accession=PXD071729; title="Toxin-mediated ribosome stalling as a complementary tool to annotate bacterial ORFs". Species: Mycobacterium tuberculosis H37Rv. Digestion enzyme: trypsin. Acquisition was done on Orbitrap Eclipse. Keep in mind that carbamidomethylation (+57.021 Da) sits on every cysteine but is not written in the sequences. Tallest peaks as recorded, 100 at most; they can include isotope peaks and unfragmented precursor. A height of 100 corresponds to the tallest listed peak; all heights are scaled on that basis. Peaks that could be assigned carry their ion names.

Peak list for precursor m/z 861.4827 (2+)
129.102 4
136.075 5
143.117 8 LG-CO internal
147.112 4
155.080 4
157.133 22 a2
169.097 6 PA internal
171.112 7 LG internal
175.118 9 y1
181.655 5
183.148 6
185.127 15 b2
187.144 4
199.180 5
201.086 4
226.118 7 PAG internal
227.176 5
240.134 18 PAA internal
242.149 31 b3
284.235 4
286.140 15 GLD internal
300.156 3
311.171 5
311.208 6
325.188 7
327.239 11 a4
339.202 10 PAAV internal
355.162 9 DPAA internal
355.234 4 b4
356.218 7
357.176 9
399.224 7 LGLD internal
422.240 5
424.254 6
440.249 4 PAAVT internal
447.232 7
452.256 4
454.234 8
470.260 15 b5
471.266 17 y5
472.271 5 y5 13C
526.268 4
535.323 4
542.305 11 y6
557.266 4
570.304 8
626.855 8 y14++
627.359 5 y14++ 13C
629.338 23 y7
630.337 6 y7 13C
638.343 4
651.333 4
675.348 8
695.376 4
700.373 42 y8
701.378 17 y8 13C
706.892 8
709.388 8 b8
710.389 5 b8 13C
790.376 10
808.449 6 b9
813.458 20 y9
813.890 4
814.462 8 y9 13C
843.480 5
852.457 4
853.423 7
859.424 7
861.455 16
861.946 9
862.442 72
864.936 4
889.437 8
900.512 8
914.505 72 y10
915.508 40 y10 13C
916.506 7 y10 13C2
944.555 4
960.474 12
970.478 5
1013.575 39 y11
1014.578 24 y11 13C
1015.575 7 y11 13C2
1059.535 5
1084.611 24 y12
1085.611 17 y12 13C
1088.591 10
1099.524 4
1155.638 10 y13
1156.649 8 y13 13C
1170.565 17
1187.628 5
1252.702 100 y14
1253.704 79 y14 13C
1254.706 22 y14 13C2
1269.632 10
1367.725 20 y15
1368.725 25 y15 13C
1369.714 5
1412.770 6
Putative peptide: ALGLDPAAVTIASAPAGAR (confidence 99%)
Modified residues: none | Chemical formula: C75H128N22O24 | Explained intensity: 69% | Bonds covered: 14 of 18 | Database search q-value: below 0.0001 | Protein: Carboxypeptidase Rv3627c (Rv3627c, O06380) | Organism: Mycobacterium tuberculosis | Precursor neutral mass: 1720.951 Da | Residues whose order the peaks leave open: A1-L2, P15-A18
Probably co-isolated: LLEVVAESDEHLLEK, 2+, precursor 862.46. Ions: 147.112 y1; 227.176 b2; 356.218 b3; 970.478 y8; 1099.524 y9; 1170.565 y10; 1269.632 y11